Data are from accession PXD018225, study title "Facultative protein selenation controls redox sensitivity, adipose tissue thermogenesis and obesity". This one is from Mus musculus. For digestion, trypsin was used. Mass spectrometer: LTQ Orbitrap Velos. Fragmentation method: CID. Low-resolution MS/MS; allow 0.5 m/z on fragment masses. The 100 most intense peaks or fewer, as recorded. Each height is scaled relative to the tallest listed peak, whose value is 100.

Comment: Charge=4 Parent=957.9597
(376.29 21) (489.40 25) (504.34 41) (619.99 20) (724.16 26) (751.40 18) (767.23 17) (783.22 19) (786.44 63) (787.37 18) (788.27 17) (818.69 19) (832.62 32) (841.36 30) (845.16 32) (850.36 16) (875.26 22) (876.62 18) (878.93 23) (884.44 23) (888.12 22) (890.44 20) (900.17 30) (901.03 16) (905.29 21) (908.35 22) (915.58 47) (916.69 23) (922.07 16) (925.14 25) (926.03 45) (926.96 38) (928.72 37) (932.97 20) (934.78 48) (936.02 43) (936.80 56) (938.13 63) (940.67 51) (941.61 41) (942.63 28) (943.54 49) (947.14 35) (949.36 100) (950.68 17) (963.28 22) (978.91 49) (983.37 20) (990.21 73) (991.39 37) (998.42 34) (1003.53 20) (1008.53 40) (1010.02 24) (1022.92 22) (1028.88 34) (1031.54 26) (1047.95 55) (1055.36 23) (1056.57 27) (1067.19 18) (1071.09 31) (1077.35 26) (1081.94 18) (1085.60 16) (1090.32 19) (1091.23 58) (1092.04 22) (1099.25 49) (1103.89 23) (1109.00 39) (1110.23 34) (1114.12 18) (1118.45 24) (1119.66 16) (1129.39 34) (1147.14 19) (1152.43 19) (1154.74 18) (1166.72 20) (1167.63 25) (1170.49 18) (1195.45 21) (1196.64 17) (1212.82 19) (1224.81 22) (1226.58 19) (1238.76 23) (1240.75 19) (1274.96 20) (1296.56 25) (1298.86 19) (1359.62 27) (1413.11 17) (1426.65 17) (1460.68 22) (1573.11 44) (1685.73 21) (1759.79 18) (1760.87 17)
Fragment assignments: y1 (376.29); y3 (504.34); y10 (1238.76); y10^2 (619.99); y20^2 (990.21); y22^2 (1090.32); y23^2 (1118.45); b9 (875.26); b20^2 (926.03); b27^2 (1195.45); b30^2 (1296.56)
Matches:
1. (+42.01)-AESSAATQSPSVSSSSSGAEPSALGGGGGSPGAC(+125.05)PALGAK(+229.16), toss-up